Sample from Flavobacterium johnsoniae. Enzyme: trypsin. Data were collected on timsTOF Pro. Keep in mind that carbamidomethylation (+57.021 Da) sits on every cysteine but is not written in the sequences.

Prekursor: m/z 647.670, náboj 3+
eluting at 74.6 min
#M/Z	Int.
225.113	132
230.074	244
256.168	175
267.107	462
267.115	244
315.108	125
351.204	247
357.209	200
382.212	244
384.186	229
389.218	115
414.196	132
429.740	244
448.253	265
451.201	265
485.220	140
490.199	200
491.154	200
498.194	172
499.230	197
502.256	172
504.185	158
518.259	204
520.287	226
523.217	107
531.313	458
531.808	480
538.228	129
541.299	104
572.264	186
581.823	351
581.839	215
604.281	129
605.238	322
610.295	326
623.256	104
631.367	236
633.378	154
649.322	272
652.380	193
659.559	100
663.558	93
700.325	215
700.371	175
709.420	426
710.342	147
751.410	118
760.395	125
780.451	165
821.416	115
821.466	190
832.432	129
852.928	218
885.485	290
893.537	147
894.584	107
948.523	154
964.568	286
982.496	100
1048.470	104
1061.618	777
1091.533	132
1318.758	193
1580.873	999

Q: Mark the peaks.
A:
y4: 520.287
y5: 633.378
y6: 780.451
y7: 893.537
y8: 964.568
y9: 1061.618
y9^2: 531.313
y10^2: 581.839
y11^2: 631.367
y12: 1318.758
y13^2: 709.420
y14: 1580.873
b3: 230.074
b6: 623.256
b11: 1048.470
y3-NH3: 389.218
y6-NH3^2: 382.212
b6-H2O: 605.238
VGV internal: 256.168
GMYV internal: 451.201

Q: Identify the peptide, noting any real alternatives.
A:
1. GDGMYVGVTPALFINMKK (near certain, 99%)

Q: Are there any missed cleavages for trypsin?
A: 1; cleavage was missed after K17.

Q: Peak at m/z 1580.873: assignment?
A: m/z 1580.873 corresponds to y14, i.e. the last 14 residues (YVGVTPALFINMKK), charge 1+.

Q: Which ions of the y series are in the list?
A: y4, y5, y6, y7, y8, y9, y10, y11, y12, y13 and y14.